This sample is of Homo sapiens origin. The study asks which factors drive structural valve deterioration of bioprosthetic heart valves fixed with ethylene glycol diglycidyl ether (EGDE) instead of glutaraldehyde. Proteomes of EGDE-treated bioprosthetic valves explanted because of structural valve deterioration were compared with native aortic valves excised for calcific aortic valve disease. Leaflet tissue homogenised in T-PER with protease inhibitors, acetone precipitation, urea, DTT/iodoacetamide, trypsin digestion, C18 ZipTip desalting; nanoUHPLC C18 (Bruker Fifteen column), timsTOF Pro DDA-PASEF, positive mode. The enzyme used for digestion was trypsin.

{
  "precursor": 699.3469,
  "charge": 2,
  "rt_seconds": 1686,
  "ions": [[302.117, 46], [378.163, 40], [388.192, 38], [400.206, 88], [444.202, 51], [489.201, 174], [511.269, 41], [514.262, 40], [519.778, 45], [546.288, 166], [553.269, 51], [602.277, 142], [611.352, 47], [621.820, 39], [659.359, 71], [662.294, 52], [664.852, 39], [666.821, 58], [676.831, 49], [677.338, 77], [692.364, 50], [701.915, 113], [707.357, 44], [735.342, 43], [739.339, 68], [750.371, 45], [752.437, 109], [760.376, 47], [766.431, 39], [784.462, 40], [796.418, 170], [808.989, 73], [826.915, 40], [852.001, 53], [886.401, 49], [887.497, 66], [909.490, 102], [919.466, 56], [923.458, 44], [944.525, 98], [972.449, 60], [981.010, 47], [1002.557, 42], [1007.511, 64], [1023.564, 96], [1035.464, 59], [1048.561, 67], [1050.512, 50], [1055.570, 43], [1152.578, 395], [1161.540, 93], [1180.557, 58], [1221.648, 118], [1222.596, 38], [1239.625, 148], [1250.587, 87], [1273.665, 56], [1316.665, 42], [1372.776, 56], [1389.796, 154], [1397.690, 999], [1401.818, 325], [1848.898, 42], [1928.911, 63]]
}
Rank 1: [Carbamidomethyl]-TSDQIHFFFAK
Chance of being right: 0.80
Competing matches: anything else (0.20)
Fragment ions: 659.359 y5 | 796.418 y6 | 909.490 y7 | 1152.578 y9 | 1239.625 y10 | 489.201 b4 | 602.277 b5 | 739.339 b6 | 886.401 b7 | 1180.557 b9 | 1222.596 y10-NH3 | 1397.690 precursor